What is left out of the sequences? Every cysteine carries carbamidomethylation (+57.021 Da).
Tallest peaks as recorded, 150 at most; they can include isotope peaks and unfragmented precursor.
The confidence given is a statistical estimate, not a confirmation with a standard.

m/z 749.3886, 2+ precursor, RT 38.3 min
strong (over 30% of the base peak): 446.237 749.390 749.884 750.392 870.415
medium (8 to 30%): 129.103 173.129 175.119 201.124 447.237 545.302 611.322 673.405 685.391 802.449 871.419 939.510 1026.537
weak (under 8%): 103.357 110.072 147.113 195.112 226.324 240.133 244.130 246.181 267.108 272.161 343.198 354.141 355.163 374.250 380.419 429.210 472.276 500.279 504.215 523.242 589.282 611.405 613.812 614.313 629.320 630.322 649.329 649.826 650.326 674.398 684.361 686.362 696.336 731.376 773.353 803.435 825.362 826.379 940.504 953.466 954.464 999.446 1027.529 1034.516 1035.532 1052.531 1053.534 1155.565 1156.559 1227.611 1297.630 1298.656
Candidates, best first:
#1 TVAAESHEKVPSSR: 0.99
Elemental formula: C62H104N20O23
Calculated monoisotopic mass: 1496.7583 Da
Precursor mass error: +2.9 ppm
Matched intensity: 52%
From protein: Unconventional myosin-IXb (MYO9B, Q13459)
Stretches of unproven order: T1-V2, P11-S13
Labelled peaks: [(110.072, "imm H"), (173.129, "a2"), (175.119, "y1"), (201.124, "b2"), (267.108, "int. HE"), (272.161, "b3"), (343.198, "b4"), (354.141, "int. ESH"), (429.210, "y4-NH3"), (446.237, "y4"), (447.237, "y4 isotope"), (545.302, "y5"), (613.812, "y11 2+"), (614.313, "y11 2+ isotope"), (649.329, "y12 2+"), (673.405, "y6"), (696.336, "b7"), (749.390, "precursor 2+"), (802.449, "y7"), (825.362, "b8"), (939.510, "y8"), (953.466, "b9"), (954.464, "b9 isotope"), (1026.537, "y9"), (1034.516, "b10-H2O"), (1035.532, "b10-NH3"), (1052.531, "b10"), (1053.534, "b10 isotope"), (1155.565, "y10"), (1156.559, "y10 isotope"), (1297.630, "y12")]

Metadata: Sample from Homo sapiens. Recorded for this sample: material: cell line; strain: PEO1. The enzyme used for digestion was trypsin. The peptide ions were fragmented by HCD.